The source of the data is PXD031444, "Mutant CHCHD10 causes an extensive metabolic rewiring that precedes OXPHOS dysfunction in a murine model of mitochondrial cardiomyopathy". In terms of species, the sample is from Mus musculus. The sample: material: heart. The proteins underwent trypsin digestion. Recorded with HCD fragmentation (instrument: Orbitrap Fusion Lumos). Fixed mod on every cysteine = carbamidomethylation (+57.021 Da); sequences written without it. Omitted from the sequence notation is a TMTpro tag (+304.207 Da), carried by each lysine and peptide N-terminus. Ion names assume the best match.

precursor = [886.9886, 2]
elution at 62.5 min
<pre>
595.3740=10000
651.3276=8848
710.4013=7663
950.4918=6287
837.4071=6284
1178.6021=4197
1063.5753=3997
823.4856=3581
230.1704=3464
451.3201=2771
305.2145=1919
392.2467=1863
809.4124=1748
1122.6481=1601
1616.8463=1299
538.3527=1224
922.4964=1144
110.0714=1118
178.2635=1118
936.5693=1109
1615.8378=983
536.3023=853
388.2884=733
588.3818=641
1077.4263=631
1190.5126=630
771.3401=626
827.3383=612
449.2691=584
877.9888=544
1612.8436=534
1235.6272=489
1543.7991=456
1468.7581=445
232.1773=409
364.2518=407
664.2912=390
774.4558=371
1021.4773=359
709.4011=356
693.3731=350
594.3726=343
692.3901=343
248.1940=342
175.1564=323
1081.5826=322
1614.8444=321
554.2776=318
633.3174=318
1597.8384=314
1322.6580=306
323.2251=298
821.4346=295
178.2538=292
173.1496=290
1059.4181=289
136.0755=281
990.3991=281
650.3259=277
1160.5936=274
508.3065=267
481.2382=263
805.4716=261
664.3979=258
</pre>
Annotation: cleaved tag = 305.2145, a1 = 364.2518, b1 = 392.2467, b2 = 449.2691, y1 = 451.3201, a3 = 508.3065, b3 = 536.3023, y2 = 538.3527, y3 = 595.3740, b4-H2O = 633.3174, b4 = 651.3276, y4-H2O = 692.3901, y4-NH3 = 693.3731, y4 = 710.4013, y5-H2O = 805.4716, a5 = 809.4124, y5 = 823.4856, b5 = 837.4071, parent-H2O^2 = 877.9888, a6 = 922.4964, y6 = 936.5693, b6 = 950.4918, b7 = 1063.5753, y7 = 1122.6481, b8-H2O = 1160.5936, b8 = 1178.6021, b9 = 1235.6272, b10 = 1322.6580
Best candidate: SGSDWILN[Deamidated]GSK (99%)
Mods: deamidation on N8; Chemical formula: C66[13C]14H127N15[15N]4O25; Error: +1.4 ppm; Share of listed intensity explained: 77%; Bond coverage: 10 of 10; Protein: Long-chain specific acyl-CoA dehydrogenase, mitochondrial (Acadl, P51174); Measured neutral mass: 1771.963 Da